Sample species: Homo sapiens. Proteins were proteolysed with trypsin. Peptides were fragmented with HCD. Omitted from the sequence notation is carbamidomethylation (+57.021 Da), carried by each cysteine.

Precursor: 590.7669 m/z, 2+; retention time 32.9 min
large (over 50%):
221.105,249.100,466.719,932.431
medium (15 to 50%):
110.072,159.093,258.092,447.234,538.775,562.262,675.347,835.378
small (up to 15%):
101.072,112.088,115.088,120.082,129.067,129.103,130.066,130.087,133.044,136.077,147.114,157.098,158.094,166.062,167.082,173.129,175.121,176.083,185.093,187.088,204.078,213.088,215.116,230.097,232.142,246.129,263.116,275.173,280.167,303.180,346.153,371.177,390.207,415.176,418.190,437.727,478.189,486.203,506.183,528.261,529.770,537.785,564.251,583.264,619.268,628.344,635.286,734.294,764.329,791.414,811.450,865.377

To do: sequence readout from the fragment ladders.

A neutral mass of 1179.519 Da follows from the precursor at m/z 590.7669 with charge 2+.

Starting from water plus a proton (19.018), the y series reads from the C-terminus:
y1 175.121: +156.103 = R
y2 232.142: +57.021 = G
y3 303.180: +71.038 = A
y4 390.207: +87.027 = S
y5 447.234: +57.027 = G
y6 562.262: +115.028 = D
y7 675.347: +113.085 = L/I
y8 835.378: +160.031 = C(+57.02)
y9 932.431: +97.053 = P
What is left from the last y ion to MH+: 248.10 = a gap (could be M(+15.99) + T, in either order)

Here is the b series, read from the N-terminus and starting from a proton (1.007):
b2 249.100: +248.093 = a gap (could be M(+15.99) + T, in either order)
b3 346.153: +97.053 = P
b4 506.183: +160.030 = C(+57.02)
b5 619.268: +113.085 = L/I
b6 734.294: +115.026 = D

These singly charged ions give only part of the sequence: [248.093 Da]PCLDGSAGR. L is written for L/I.

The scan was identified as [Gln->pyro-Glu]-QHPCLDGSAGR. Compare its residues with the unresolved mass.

248.093: [Gln->pyro-Glu]-QH, 248.091 by calculation
The peptide's calculated mass is 1179.509 Da.

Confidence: very strong
Ions assigned:
mz,ion
249.100,b2
221.105,a2
466.719,y9++
932.431,y9
447.234,y5
562.262,y6
675.347,y7
258.092,PC internal
835.378,y8
110.072,immonium H
230.097,PC-CO internal
175.121,y1
486.203,PCLD internal
506.183,b4
158.094,y1-NH3
371.177,PCL internal
133.044,immonium C(cam)
478.189,a4
101.072,immonium Q
346.153,b3
734.294,b6
418.190,y8++
129.067,AG internal
303.180,y3
232.142,y2
112.088,immonium R-NH3
619.268,b5
215.116,y2-NH3
390.207,y4